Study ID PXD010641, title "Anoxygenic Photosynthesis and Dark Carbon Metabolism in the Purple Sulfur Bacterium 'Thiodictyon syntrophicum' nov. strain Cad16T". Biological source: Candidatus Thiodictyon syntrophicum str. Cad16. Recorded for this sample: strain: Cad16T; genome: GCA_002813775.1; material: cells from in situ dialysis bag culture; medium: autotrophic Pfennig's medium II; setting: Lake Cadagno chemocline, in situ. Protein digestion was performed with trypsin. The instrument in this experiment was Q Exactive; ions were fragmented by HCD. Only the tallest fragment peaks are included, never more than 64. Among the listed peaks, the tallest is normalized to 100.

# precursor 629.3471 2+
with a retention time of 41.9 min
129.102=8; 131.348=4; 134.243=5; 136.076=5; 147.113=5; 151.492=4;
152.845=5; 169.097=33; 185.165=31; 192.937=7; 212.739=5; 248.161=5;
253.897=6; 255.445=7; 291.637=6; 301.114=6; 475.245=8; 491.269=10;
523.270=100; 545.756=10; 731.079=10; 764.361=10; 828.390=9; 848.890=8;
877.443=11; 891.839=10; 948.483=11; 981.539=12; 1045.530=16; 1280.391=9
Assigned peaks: y1 +K 147.113; y7 764.361; y8 +L 877.443; y9 +A 948.483; y10 +P 1045.530; y10++ 523.270; y1-H2O 129.102; y10-CH4SO 981.539; y10-CH4SO++ 491.269; a2 185.165; int. PA 169.097; int. EGN 301.114
Sequences that fit:
#1 LVPALM(ox)EGNVAK (good)
Molecular formula: C55H96N14O17S
Intensity explained: 68%
Bonds covered: 5 of 11
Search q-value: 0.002
Precursor neutral mass: 1256.680 Da
Order not shown by the fragments: L1-V2, M6-A11